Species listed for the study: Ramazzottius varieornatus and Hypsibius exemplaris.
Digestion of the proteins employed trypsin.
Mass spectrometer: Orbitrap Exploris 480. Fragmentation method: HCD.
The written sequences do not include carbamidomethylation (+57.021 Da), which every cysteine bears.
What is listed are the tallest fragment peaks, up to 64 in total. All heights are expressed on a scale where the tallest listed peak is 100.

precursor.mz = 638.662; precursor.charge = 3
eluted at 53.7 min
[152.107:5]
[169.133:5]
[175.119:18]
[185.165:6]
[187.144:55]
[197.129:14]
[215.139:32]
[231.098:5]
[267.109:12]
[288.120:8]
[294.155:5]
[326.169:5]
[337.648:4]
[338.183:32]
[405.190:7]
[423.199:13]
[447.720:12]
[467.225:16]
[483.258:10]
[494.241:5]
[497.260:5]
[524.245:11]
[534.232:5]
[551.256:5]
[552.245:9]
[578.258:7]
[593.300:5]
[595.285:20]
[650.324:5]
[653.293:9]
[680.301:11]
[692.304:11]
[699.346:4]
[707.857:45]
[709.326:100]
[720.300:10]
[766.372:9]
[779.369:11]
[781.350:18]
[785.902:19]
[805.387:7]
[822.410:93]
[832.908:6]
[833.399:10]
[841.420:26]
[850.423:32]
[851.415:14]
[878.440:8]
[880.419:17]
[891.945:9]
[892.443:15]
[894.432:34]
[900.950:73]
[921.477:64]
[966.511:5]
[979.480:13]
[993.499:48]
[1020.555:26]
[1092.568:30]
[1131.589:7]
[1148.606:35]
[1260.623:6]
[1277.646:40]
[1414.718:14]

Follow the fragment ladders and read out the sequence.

Charge 3+ and m/z 638.662 put the neutral mass of the precursor at 1912.964 Da.

Beginning at water plus a proton (19.018), read the y ions from the C-terminus:
y1 175.119: +156.101 = R
y2 338.183: +163.064 = Y
y3 467.225: +129.042 = E
y4 595.285: +128.060 = Q
y5 709.326: +114.041 = N
y6 822.410: +113.084 = L/I
y7 921.477: +99.067 = V
y8 1020.555: +99.078 = V
y9 1148.606: +128.051 = Q
y10 1277.646: +129.040 = E
y11 1414.718: +137.072 = H
Final y -> MH+: 499.25 = an open gap

b ladder as read from the N-terminus, with a proton (1.007) as the base:
b2 215.139: +214.132 = perhaps L/I + T (order unknown)
b? 766.372: +551.233 = an open gap
b? 894.432: +128.060 = Q
b? 993.499: +99.067 = V
b? 1092.568: +99.069 = V

Across the two ladders, b 215.139 to the complement of y 1414.718: 285.12 = an open gap

Putting the steps together: [214.132 Da][285.12 Da]HEQVVLNQEYR. This is not a full sequence. Leu and Ile weigh the same, so both are written L.

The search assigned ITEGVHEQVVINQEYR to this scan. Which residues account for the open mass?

The gap of 214.132 is IT, calculated 214.132.
The gap of 285.12 is EGV, calculated 285.132.
The peptide's calculated mass is 1912.964 Da.

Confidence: firm
Ions assigned: {"y5": 709.326, "y6": 822.410, "y15^2+": 900.950, "y7": 921.477, "a2": 187.144, "b9": 993.499, "y11^2+": 707.857, "y10": 1277.646, "y9": 1148.606, "b8": 894.432, "b2": 215.139, "y2": 338.183, "y14^2+": 850.423, "b10": 1092.568, "y8": 1020.555, "y14-H2O^2+": 841.420, "y4": 595.285, "y13^2+": 785.902, "y1": 175.119, "y3": 467.225, "y15-NH3^2+": 892.443, "y11": 1414.718, "b2-H2O": 197.129, "int. EGVH": 423.199, "int. HE": 267.109, "b8^2+": 447.720, "y5-NH3": 692.304, "y15-H2O^2+": 891.945, "b7": 766.372, "int. TEG": 288.120, "y4-NH3": 578.258, "y6-NH3": 805.387, "y9-NH3": 1131.589, "y10-NH3": 1260.623, "b3-H2O": 326.169, "int. GVH": 294.155, "int. TE": 231.098, "y11-NH3^2+": 699.346}